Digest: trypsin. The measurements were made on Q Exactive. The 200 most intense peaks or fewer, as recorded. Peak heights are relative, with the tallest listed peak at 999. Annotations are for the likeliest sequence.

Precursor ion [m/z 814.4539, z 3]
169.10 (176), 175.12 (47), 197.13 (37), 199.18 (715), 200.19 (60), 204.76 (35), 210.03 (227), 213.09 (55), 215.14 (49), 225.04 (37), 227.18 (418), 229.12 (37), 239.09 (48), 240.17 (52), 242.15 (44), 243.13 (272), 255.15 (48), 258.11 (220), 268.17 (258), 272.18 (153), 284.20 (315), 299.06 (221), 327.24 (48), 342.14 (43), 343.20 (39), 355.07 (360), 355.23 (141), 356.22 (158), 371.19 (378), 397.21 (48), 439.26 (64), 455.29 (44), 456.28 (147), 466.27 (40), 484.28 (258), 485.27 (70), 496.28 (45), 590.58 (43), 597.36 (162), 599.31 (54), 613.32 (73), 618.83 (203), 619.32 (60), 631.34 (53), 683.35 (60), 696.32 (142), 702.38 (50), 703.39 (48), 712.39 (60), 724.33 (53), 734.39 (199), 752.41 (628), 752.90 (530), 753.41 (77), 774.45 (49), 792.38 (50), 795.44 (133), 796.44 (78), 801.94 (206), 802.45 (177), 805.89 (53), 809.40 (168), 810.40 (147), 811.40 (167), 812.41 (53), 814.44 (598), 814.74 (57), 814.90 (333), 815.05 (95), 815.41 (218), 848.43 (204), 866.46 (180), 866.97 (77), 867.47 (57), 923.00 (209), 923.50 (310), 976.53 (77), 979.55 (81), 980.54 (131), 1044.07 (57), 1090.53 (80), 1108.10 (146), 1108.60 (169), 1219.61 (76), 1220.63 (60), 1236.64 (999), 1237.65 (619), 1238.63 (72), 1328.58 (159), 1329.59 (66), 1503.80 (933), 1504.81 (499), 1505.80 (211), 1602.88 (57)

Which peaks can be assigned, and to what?
734.39 y(6), 848.43 y(7) +N, 976.53 y(8) +K, 1236.64 y(10) +PY, 618.83 y(10)^2+, 1503.80 y(13) +PAV, 752.41 y(13)^2+, 1602.88 y(14) +V, 801.94 y(14)^2+, 866.46 y(15)^2+ +E, 923.00 y(16)^2+ +I, 979.55 y(17)^2+ +L, 1044.07 y(18)^2+ +E, 1108.10 y(20)^2+ +GA, 227.18 b(2) +LL, 284.20 b(3) +G, 355.23 b(4) +A, 484.28 b(5) +E, 597.36 b(6) +L, 1219.61 y(10)-NH3, 466.27 b(5)-H2O, 199.18 a(2), 327.24 a(4), 456.28 a(5), 169.10 internal PA, 197.13 internal VP, 215.14 internal EL-CO, 229.12 internal EV, 242.15 internal LGA, 243.13 internal EL, 258.11 internal GAE, 268.17 internal VPA, 356.22 internal ELI, 371.19 internal LGAE, 397.21 internal EVPA, 439.26 internal IEVP, 455.29 internal LIEV, 200.19 a(2) isotope, 619.32 y(10)^2+ isotope, 752.90 y(13)^2+ isotope, 753.41 y(13)^2+ 2nd isotope, 802.45 y(14)^2+ isotope, 866.97 y(15)^2+ isotope, 867.47 y(15)^2+ 2nd isotope, 923.50 y(16)^2+ isotope, 1108.60 y(20)^2+ isotope, 1220.63 y(10)-NH3 isotope, 1237.65 y(10) isotope, 1504.81 y(13) isotope

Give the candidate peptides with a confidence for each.
LLGAELIEVPAVPYKNPNNYVK
Estimated confidence: 0.99